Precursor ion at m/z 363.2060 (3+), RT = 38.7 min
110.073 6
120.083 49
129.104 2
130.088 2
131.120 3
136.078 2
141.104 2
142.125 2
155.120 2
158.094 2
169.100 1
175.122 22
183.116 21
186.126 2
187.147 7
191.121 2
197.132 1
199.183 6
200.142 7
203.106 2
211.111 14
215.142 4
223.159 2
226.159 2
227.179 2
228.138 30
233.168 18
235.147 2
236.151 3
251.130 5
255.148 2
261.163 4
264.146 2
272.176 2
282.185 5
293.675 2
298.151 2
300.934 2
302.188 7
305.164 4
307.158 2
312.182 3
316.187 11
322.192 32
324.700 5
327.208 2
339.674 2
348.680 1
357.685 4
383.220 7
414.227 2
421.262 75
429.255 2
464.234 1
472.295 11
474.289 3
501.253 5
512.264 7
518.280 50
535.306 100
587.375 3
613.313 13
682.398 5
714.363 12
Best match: FLLTTEAHR - 99%
PTMs: none
Calculated mass: 1086.5822 Da
Error: +12.8 ppm
Matched intensity: 25%
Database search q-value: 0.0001
From protein: Putative transcriptional regulator (NifA/NtrC family), LevR (BTBSAS_40058, A0A1D2KTN0)
Stretches of unproven order: F1-L2
Fragment assignments:
175.122 y1
312.182 y2
383.220 y3
512.264 y4
613.313 y5
307.158 y5++
714.363 y6
357.685 y6++
414.227 y7++
261.163 b2
158.094 y1-NH3
298.151 y5-H2O++
348.680 y6-H2O++
233.168 a2
110.073 immonium H
120.083 immonium F

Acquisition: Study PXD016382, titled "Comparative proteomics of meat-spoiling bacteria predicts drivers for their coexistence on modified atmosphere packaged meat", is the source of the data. Cells lysed in 8 M urea by bead beating, reduced (DTT), alkylated (chloroacetamide), trypsin digested, desalted; nanoLC C18 50 min gradient on Q Exactive HF-X, DDA, HCD, positive mode, label-free quantification. Experimental condition: material: bacterial cells; medium: meat simulation medium; time: exponential growth phase. Enzymatic digestion was performed using trypsin. Instrument and fragmentation method: Q Exactive HF-X, HCD.